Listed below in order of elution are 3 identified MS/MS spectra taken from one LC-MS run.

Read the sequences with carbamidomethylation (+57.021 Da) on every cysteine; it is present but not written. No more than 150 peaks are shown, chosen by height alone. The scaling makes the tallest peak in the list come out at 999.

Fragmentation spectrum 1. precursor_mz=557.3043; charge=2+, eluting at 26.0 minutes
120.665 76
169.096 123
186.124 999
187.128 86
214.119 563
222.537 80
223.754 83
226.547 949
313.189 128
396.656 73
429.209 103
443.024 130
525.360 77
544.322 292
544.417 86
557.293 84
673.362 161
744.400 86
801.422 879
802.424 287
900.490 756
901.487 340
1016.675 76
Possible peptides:
1. NVVGAEGAVAAR | 0.90
Peak annotations: y6 = 544.322, y7 = 673.362, y8 = 744.400, y9 = 801.422, y10 = 900.490, b2 = 214.119, b3 = 313.189, a2 = 186.124, a2 isotope = 187.128, y9 isotope = 802.424, y10 isotope = 901.487

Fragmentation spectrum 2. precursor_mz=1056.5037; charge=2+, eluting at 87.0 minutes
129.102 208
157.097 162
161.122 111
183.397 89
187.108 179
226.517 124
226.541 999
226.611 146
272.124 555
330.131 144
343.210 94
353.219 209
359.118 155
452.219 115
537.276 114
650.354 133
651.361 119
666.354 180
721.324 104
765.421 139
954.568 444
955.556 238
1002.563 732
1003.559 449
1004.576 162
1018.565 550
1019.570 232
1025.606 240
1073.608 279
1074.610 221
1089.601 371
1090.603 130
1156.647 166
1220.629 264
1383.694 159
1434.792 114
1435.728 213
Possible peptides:
1. GVDVDQDYMAPGVVLTSAM[+15.9949]K | 0.90
Peak annotations: y4 = 452.219, y6 = 666.354, y7 = 765.421, y10 = 1018.565, y11 = 1089.601, y12 = 1220.629, y13 = 1383.694, b2 = 157.097, b3 = 272.124, y10-CH4SO = 954.568, y11-CH4SO = 1025.606, y12-CH4SO = 1156.647, a2 = 129.102, int(DVD) = 330.131, int(PGVV) = 353.219, int(DQD) = 359.118, y10 isotope = 1019.570, y11 isotope = 1090.603

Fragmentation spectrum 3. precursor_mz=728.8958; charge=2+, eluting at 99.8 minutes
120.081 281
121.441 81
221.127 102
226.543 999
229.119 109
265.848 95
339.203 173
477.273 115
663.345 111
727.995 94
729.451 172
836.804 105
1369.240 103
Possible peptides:
1. IDVQPLQWPTFL | 0.90
Peak annotations: y4 = 477.273, y5 = 663.345, b2 = 229.119, int(QPL) = 339.203, immonium F = 120.081

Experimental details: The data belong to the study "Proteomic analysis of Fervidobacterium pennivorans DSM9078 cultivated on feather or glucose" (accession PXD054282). Sample organism: Fervidobacterium pennivorans DSM 9078. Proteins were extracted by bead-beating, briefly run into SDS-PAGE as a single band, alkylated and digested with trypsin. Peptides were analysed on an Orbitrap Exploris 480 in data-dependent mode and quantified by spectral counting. Recorded for this sample: strain: DSM 9078; genome: CP003260. Digest: trypsin. Tandem mass spectra were obtained on Orbitrap Exploris 480.